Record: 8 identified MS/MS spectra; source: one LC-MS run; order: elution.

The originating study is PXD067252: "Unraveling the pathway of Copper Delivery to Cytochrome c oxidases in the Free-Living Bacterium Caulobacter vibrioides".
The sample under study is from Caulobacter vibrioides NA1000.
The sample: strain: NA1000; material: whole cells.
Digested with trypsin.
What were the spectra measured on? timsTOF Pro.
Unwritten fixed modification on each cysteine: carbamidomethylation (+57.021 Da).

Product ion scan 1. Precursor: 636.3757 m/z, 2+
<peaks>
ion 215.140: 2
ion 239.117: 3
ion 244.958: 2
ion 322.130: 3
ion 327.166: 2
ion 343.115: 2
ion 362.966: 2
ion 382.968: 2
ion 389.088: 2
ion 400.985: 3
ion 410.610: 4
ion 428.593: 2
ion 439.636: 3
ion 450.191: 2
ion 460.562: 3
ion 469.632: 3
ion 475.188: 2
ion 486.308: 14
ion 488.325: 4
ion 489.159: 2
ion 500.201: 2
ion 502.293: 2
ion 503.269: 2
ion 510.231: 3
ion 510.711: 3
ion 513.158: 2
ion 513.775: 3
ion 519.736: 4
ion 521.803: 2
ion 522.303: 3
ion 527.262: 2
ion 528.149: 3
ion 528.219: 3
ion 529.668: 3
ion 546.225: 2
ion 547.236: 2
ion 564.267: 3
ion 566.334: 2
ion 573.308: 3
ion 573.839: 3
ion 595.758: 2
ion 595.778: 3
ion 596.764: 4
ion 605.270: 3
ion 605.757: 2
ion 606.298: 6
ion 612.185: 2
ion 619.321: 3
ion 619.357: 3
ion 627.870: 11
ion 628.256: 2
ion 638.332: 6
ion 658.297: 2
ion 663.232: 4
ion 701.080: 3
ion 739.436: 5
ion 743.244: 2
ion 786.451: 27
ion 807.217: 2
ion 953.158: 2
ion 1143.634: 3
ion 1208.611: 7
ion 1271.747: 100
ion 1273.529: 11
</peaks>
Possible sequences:
1. KTQKPGVTGTVR, 0.90
Assigned peaks:
486.308: b(4)
521.803: y(10)(2+)
522.303: y(10)(2+) 13C
566.334: b(5)-NH3
627.870: p-NH3(2+)
739.436: b(7)
786.451: y(8)
1143.634: y(11)
1271.747: p

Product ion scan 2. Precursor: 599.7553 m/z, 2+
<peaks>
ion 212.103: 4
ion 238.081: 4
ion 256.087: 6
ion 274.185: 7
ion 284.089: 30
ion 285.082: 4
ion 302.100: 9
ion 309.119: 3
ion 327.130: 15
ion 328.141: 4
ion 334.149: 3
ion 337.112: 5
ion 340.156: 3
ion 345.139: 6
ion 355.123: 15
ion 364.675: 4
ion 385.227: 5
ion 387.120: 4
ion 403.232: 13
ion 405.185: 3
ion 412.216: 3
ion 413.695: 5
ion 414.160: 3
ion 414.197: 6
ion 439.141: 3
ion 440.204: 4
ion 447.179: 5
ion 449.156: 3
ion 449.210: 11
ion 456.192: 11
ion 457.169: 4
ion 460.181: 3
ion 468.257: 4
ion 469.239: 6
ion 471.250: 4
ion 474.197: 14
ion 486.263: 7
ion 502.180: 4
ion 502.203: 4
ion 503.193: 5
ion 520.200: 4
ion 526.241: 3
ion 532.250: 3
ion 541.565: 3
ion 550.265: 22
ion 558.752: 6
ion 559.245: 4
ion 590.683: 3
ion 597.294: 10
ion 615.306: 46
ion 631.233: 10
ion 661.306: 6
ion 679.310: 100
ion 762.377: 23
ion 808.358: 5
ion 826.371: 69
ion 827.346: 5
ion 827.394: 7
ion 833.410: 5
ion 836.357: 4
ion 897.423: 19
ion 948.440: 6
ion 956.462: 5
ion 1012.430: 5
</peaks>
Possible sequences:
1. EGDAFEM[Oxidation]EVR, 0.99
Assigned peaks:
274.185: y(2)
284.089: b(3)-H2O
302.100: b(3)
340.156: y(5)(2+)
355.123: b(4)-H2O
385.227: y(3)-H2O
403.232: y(3)
405.185: y(6)-NH3(2+)
413.695: y(6)(2+)
440.204: y(7)-H2O(2+)
449.210: y(7)(2+)
486.263: y(4)-CH4SO
502.203: b(5)-H2O
520.200: b(5)
532.250: y(4)-H2O
550.265: y(4)
615.306: y(5)-CH4SO
631.233: b(6)-H2O
661.306: y(5)-H2O
679.310: y(5)
762.377: y(6)-CH4SO
808.358: y(6)-H2O
826.371: y(6)
833.410: y(7)-CH4SO
897.423: y(7)
948.440: y(8)-CH4SO
1012.430: y(8)

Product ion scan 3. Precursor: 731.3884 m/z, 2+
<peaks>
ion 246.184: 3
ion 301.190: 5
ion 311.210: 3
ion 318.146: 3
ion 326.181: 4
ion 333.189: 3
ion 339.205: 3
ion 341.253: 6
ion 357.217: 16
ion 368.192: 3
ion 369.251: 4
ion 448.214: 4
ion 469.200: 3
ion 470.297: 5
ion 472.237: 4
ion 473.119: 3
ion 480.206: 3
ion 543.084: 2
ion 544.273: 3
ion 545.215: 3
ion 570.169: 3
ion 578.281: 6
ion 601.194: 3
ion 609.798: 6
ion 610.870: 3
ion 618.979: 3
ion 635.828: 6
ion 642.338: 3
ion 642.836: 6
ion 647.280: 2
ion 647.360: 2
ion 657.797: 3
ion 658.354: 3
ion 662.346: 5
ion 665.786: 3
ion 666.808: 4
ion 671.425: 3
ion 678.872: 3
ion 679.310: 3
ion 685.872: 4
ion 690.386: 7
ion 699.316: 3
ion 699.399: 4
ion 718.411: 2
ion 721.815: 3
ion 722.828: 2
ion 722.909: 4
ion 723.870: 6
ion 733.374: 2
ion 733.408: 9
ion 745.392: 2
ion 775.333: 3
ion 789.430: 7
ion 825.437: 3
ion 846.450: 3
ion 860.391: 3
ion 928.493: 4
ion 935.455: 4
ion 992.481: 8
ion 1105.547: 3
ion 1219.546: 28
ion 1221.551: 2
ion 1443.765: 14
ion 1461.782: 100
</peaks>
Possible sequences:
1. EKVIGM[Oxidation]AGVLDSAR, 0.90
Assigned peaks:
333.189: y(3)
339.205: b(3)-H2O
357.217: b(3)
448.214: y(4)
470.297: b(4)
544.273: y(5)-NH3
635.828: b(13)-NH3(2+)
658.354: y(13)-NH3(2+)
745.392: b(7)
935.455: y(9)
992.481: y(10)

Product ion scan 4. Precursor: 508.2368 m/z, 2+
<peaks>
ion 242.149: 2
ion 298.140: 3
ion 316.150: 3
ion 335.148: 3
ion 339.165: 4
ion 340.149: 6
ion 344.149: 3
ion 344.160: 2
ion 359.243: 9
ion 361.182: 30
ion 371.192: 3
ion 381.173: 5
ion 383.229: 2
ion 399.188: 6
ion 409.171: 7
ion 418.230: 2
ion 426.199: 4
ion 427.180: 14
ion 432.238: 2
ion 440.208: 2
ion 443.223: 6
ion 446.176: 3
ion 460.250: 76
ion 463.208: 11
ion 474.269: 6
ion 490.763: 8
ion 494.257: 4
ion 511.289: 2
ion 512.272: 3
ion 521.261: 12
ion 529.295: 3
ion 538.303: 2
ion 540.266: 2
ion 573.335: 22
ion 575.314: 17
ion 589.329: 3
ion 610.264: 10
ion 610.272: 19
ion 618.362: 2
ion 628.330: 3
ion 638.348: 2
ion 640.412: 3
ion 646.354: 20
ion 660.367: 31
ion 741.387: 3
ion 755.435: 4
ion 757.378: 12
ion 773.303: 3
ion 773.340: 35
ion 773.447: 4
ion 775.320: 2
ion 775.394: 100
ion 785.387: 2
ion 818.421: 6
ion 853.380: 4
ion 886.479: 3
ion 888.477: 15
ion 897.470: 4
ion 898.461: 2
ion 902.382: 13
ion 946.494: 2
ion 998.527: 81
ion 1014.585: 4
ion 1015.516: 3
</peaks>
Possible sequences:
1. LEYFQCR, 0.90
Assigned peaks:
335.148: y(2)
463.208: y(3)
610.272: y(4)
773.340: y(5)
902.382: y(6)
Another precursor seems to contribute: QLDSIVGER/2 at m/z 508.77, with b(2) 242.149, y(3) 361.182, y(4) 460.250, y(5) 573.335, y(6) 660.367, y(7) 775.394, y(8) 888.477

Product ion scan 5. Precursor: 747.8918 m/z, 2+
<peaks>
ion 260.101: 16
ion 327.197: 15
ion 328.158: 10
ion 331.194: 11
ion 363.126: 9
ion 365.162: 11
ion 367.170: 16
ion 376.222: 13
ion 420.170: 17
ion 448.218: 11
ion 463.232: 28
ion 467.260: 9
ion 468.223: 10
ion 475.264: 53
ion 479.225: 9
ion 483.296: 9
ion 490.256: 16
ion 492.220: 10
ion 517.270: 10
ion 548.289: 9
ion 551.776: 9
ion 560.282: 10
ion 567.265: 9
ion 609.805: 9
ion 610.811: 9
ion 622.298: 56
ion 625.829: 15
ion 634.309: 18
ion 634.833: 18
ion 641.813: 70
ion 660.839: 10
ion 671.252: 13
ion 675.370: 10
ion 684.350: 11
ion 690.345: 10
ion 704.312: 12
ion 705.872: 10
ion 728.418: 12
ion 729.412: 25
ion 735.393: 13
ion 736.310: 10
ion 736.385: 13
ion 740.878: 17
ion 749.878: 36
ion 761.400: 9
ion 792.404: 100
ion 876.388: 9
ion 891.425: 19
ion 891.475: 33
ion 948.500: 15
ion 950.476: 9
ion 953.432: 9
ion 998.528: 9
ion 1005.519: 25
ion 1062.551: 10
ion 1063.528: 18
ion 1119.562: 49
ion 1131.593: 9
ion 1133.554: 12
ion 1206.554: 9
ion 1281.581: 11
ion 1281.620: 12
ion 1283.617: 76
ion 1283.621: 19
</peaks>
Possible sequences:
1. LVYGGGGVGLM[Oxidation]GATAR, 0.99
Assigned peaks:
376.222: b(3)
475.264: y(5)
551.776: y(13)-NH3(2+)
560.282: y(13)(2+)
622.298: y(6)
641.813: y(14)(2+)
735.393: y(7)
792.404: y(8)
891.475: y(9)
948.500: y(10)
1005.519: y(11)
1062.551: y(12)
1119.562: y(13)

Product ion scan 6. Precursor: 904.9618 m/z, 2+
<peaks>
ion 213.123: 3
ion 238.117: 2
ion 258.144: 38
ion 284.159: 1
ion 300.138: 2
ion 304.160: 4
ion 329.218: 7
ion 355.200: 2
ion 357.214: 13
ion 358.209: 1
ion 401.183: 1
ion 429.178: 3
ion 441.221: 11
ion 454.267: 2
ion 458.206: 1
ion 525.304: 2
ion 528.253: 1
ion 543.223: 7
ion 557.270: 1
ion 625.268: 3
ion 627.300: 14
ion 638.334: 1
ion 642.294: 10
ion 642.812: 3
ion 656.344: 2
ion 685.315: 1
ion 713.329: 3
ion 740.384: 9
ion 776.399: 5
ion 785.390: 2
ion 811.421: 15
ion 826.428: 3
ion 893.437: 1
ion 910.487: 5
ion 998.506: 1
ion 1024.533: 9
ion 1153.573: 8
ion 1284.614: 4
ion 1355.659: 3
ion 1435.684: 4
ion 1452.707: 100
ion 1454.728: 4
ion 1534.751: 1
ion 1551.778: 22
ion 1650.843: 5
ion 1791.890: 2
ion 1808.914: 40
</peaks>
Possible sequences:
1. SAVVPAMENVALWHER, 0.99
Assigned peaks:
258.144: b(3)
300.138: internal PAM
304.160: y(2)
329.218: a(4)
357.214: b(4)
429.178: internal PAME
441.221: y(3)
454.267: b(5)
525.304: b(6)
543.223: internal PAMEN
627.300: y(4)
638.334: b(7)-H2O
642.294: internal PAMENV
642.812: y(10)(2+)
656.344: b(7)
740.384: y(5)
776.399: y(13)(2+)
785.390: b(8)
811.421: y(6)
910.487: y(7)
998.506: b(10)
1024.533: y(8)
1153.573: y(9)
1284.614: y(10)
1355.659: y(11)
1435.684: y(12)-NH3
1452.707: y(12)
1534.751: y(13)-NH3
1551.778: y(13)
1650.843: y(14)
1808.914: p

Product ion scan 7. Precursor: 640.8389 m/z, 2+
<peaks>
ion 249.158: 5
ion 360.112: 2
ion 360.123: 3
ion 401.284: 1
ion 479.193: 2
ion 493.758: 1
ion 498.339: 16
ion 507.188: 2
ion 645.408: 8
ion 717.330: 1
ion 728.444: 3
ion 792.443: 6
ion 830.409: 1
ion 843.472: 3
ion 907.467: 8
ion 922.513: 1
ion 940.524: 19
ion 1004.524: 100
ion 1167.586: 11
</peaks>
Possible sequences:
1. LYPDM[Oxidation]FPLIR, 0.99
Assigned peaks:
249.158: a(2)
360.123: internal PDM[Oxidation]
401.284: y(3)
493.758: y(8)-H2O(2+)
498.339: y(4)
507.188: internal PDM[Oxidation]F
645.408: y(5)
717.330: internal PDM[Oxidation]FPL
728.444: y(6)-CH4SO
792.443: y(6)
843.472: y(7)-CH4SO
907.467: y(7)
940.524: y(8)-CH4SO
1004.524: y(8)
1167.586: y(9)

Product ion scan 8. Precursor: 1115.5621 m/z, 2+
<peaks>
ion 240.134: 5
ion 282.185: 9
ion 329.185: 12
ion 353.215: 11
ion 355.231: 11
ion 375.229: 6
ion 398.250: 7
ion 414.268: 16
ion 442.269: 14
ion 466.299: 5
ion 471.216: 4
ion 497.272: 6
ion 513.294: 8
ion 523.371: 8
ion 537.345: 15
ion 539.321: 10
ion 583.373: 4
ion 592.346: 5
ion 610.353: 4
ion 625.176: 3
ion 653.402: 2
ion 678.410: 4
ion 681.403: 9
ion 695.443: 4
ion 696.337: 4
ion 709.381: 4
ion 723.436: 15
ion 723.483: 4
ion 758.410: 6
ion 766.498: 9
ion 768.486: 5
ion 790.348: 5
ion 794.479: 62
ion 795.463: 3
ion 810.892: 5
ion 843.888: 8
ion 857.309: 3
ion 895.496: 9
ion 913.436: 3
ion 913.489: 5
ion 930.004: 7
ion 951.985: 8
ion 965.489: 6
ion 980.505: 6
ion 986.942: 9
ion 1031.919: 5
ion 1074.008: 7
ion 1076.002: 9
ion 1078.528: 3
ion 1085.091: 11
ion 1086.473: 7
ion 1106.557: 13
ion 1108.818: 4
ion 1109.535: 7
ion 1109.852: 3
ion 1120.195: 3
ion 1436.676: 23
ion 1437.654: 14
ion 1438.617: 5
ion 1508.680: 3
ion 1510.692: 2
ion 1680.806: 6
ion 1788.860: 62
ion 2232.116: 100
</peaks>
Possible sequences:
1. LASGLPALAPCTPTGCMMLIR, 0.90
Assigned peaks:
329.185: b(4)
442.269: b(5)
539.321: b(6)
592.346: b(7)-H2O
610.353: b(7)
695.443: a(8)
723.436: b(8)
794.479: b(9)
810.892: y(14)(2+)
1078.528: y(9)
1106.557: p-H2O(2+)
1436.676: y(12)
1680.806: b(17)-H2O
1788.860: y(16)